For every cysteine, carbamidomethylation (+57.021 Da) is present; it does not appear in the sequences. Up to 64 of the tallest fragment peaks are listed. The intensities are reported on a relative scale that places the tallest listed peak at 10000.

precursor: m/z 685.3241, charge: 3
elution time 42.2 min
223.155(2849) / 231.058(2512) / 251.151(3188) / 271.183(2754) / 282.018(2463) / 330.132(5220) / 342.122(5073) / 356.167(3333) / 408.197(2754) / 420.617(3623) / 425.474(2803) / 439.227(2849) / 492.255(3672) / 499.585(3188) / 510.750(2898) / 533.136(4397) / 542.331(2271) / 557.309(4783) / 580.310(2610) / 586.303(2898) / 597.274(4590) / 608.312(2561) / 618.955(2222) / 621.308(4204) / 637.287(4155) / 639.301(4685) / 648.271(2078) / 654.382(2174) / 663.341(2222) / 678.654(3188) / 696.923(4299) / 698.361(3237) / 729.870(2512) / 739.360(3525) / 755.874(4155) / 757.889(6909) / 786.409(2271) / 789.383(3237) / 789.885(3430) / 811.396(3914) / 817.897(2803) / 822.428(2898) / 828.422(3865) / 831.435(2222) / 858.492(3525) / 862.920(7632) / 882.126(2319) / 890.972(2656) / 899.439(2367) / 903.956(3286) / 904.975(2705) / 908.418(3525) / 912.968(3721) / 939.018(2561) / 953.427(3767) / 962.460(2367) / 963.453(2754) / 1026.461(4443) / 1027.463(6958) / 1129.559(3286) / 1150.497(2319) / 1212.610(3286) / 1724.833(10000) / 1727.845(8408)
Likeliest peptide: DDVFTSIHIEEFEVM(ox)AR
Confidence in the match: fairly high
PTMs: oxidation on M15
Matched intensity: 28%
Backbone bonds with an ion: 6 of 16
Species: Caulobacter vibrioides
Precursor neutral mass: 2052.950 Da
Fragment ions:
231.06,b2
330.13,b3
439.23,int. TSIH
492.26,y4
557.31,y5-64
621.31,y5
729.87,y12-18^2+
789.38,y13^2+
789.89,y13^2+ iso1
862.92,y14^2+
903.96,y15-17^2+
962.46,y8-64
1026.46,y8
1212.61,y10-64
1724.83,y14

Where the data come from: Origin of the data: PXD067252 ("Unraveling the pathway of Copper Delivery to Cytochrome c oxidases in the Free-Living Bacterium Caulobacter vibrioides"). Sample source (organism): Caulobacter vibrioides NA1000. Experimental condition: strain: NA1000; material: whole cells. Protease for the digest: trypsin. Instrument used: timsTOF Pro.